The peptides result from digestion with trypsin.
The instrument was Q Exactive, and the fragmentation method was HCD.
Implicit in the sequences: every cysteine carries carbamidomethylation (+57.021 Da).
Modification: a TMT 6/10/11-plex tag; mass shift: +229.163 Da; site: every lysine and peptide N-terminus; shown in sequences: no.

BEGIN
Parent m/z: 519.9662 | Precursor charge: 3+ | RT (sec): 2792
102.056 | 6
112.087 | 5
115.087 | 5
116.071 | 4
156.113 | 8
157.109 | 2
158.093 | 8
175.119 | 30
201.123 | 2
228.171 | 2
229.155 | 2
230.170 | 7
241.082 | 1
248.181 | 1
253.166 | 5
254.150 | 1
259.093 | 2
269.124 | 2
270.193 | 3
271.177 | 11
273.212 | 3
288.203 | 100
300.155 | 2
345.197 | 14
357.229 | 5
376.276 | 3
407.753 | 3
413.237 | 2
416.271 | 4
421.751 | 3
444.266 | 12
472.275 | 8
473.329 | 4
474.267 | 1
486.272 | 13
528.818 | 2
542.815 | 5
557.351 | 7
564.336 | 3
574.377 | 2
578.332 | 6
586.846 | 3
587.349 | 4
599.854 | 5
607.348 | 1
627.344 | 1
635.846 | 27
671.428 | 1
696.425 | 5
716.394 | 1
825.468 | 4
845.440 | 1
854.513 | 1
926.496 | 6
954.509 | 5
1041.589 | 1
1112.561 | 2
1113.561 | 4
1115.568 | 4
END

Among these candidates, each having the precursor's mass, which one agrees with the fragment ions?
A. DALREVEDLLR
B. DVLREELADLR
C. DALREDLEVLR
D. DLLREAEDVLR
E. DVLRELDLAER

The peptide is DVLREELADLR (B). Counting the matched b and y ions gives 5 for A, 16 for B, 5 for C, 5 for D and 9 for E.

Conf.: 0.99
Matched peaks:
  288.203 y2
  175.119 y1
  635.846 b9 2+
  345.197 b1
  486.272 b6 2+
  444.266 b2
  271.177 y2-NH3
  158.093 y1-NH3
  230.170 cleaved tag
  557.351 b3
  578.332 b8 2+
  102.056 immonium E
  357.229 b4 2+
  112.087 immonium R-NH3
  954.509 b6-NH3
  542.815 b7 2+
  696.425 b4-NH3
  587.349 y5
  825.468 b5-NH3
  416.271 a2
  270.193 y2-H2O
  421.751 b5 2+
  413.237 b5-NH3 2+
  157.109 y1-H2O
  259.093 int EE
  300.155 int LAD
  845.440 y7
  241.082 int EE-H2O
  474.267 y4
  607.348 y10 2+
  716.394 y6